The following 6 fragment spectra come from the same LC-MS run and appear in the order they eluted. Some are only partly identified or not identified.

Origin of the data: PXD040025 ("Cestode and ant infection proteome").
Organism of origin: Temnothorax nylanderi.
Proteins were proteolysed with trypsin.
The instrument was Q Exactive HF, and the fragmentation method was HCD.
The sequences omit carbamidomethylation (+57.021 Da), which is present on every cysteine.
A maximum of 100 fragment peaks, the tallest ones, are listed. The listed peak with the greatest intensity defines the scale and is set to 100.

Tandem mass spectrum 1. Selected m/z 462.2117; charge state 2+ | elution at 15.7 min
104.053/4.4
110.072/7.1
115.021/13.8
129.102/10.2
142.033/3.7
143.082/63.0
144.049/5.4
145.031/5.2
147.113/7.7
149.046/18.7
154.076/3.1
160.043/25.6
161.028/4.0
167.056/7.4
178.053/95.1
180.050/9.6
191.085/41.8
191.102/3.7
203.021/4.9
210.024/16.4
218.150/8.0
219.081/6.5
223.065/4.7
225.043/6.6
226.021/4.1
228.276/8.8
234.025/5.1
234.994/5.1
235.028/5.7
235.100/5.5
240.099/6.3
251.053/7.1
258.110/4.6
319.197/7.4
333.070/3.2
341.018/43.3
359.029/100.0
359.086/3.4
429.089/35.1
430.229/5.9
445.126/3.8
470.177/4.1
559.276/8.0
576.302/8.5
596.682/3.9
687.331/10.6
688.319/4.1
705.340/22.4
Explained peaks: y1 (147.113), y2 (218.150), y3 (319.197), y5 (576.302), y6 (705.340), b2 (219.081), y1-H2O (129.102), y4-H2O (430.229), y5-NH3 (559.276), y6-H2O (687.331), y6-NH3 (688.319), a2 (191.085), imm M (104.053)
Rank 1: SMEQETAK (prob. 0.85)
Calculated mass: 922.4066 Da

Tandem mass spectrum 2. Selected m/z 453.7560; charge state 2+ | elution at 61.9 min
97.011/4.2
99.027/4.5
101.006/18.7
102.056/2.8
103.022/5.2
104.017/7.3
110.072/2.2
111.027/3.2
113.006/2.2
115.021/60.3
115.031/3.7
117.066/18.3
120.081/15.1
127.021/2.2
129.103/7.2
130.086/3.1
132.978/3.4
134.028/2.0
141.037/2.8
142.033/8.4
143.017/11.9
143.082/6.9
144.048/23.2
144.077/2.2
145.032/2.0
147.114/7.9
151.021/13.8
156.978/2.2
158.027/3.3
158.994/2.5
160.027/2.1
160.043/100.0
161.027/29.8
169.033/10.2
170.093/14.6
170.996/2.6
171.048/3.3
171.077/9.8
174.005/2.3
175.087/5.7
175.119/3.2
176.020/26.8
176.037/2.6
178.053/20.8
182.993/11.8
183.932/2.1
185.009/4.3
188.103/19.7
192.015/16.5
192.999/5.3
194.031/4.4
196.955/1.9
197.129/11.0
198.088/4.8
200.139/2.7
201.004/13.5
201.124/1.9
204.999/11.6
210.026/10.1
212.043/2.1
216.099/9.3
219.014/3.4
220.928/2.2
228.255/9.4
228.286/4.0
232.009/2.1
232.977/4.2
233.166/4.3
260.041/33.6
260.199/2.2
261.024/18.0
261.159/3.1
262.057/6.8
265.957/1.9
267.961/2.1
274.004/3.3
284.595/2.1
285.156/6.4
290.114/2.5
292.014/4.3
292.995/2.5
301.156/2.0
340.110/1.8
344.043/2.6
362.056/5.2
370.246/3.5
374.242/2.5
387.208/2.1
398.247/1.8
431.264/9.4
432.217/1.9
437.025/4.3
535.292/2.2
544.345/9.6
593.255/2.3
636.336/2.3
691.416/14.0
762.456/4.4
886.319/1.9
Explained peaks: y1 (147.114), y2 (261.159), y3 (374.242), y6 (691.416), b2 (216.099), y1-H2O (129.103), y1-NH3 (130.086), b2-H2O (198.088), a2 (188.103), imm F (120.081)
Rank 1: TNGLFLNK (prob. 0.40)

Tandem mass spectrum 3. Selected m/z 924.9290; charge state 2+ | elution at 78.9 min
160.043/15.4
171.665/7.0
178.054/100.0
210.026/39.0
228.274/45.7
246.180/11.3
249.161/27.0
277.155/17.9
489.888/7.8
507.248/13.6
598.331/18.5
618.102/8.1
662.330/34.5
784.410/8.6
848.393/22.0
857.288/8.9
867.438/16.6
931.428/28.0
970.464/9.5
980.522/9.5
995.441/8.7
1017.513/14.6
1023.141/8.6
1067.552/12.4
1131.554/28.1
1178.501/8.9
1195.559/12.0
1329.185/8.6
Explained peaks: y6 (662.330), y8 (848.393), y9 (995.441), y11 (1195.559), b2 (277.155), b4 (507.248), y6-CH4SO (598.331), y9-CH4SO (931.428), y11-CH4SO (1131.554), a2 (249.161)
Rank 1: YLETFSIM[+15.9949]GEPATAM[+15.9949]R (prob. 0.90)
Calculated mass: 1847.8434 Da

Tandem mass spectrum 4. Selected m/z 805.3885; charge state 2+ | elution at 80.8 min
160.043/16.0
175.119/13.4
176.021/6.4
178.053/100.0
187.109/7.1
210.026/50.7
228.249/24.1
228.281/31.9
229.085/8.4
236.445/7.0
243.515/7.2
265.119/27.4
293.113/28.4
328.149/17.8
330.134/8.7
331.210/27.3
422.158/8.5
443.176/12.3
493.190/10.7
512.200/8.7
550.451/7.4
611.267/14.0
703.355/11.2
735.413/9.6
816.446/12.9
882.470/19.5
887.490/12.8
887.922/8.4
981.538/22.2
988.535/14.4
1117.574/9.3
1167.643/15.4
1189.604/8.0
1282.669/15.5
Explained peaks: y6 (703.355), y7 (816.446), y8 (887.490), y9 (988.535), y10 (1117.574), b2 (293.113), b3 (422.158), b4 (493.190), a2 (265.119)
Rank 1: YEEAETALQEALDK (prob. 0.95)
Calculated mass: 1608.7519 Da

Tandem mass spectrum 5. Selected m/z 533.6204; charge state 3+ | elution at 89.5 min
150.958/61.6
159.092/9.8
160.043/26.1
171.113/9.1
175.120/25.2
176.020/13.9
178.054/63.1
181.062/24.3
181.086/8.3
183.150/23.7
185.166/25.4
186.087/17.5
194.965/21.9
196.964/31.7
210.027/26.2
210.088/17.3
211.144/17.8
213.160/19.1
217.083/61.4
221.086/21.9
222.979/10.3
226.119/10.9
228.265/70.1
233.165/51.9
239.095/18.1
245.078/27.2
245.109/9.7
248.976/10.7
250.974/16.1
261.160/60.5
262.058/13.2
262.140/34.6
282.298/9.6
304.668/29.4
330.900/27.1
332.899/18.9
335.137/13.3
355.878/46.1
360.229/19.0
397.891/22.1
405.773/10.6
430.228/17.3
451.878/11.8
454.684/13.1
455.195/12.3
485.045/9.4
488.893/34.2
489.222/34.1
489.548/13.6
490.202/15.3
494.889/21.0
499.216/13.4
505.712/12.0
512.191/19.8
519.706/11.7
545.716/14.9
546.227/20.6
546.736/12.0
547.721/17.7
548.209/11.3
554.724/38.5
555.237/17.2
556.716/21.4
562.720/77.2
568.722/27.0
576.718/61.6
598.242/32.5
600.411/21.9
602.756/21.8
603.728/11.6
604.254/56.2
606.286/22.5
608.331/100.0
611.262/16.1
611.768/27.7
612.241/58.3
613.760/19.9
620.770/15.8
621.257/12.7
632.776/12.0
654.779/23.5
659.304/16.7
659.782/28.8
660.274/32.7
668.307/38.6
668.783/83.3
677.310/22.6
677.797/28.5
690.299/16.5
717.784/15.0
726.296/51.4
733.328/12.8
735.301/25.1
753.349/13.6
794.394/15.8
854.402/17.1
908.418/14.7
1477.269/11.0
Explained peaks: y1 (175.120), y6 (608.331), y6 2+ (304.668), y8 (794.394), b2 (261.160), b3 (360.229), a2 (233.165)
Rank 1: IFVLFANADPAAGHR (prob. 0.50)

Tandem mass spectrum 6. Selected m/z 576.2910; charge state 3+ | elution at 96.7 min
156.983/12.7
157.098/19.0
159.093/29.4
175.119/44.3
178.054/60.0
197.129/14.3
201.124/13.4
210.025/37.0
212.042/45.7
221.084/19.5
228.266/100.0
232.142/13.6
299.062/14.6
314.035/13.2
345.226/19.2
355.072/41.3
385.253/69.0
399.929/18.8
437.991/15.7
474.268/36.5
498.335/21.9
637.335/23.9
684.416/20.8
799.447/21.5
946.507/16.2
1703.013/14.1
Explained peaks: y1 (175.119), y3 (385.253), y4 (498.335), y5 (684.416), y6 (799.447), y7 (946.507), b2 (201.124), imm W (159.093)
Rank 1: LSDEHQAFDWLPLR (prob. 0.99)
Calculated mass: 1725.8475 Da